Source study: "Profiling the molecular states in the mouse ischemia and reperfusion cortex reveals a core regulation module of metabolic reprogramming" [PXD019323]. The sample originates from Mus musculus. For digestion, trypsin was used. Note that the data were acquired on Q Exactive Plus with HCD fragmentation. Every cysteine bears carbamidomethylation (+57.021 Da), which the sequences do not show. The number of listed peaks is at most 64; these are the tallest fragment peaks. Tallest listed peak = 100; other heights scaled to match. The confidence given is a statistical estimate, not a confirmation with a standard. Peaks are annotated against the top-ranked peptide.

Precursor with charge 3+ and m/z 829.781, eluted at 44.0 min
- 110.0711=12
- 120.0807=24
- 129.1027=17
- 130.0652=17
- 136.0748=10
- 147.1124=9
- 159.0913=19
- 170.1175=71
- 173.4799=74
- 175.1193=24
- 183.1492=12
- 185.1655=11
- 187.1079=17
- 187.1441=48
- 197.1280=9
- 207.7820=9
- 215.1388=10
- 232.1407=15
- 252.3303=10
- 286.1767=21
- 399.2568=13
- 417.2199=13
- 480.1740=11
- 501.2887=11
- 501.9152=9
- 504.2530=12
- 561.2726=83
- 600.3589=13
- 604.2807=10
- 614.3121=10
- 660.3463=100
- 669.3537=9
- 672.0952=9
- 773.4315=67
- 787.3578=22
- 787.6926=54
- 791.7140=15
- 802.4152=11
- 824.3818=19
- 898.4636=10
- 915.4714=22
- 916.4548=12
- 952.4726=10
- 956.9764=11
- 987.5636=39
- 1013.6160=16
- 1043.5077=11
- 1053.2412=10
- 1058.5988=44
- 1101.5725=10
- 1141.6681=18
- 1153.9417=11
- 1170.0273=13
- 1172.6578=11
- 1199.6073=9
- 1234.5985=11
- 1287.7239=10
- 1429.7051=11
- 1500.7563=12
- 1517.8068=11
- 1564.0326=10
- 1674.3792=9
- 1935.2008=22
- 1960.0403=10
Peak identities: 660.3463 = y7, 561.2726 = y6, 773.4315 = y8, 1058.5988 = y10, 987.5636 = y9, 175.1193 = y1, 915.4714 = b9, 159.0913 = imm(W), 232.1407 = y2, 600.3589 = b5, 417.2199 = y4, 1500.7563 = b15, 504.2530 = y5, 1429.7051 = b14, 501.2887 = b4, 614.3121 = b12-H2O++, 1101.5725 = b10
Top hit: KVCIVGSGNWGSAIAK[hydroxyisobutyryl]IVGSNAGR, probable, 90%
Modifications: hydroxyisobutyrylation on K16; Matched intensity: 39%; Cleavages seen: 13 of 23; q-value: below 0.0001; Measured neutral mass: 2486.321 Da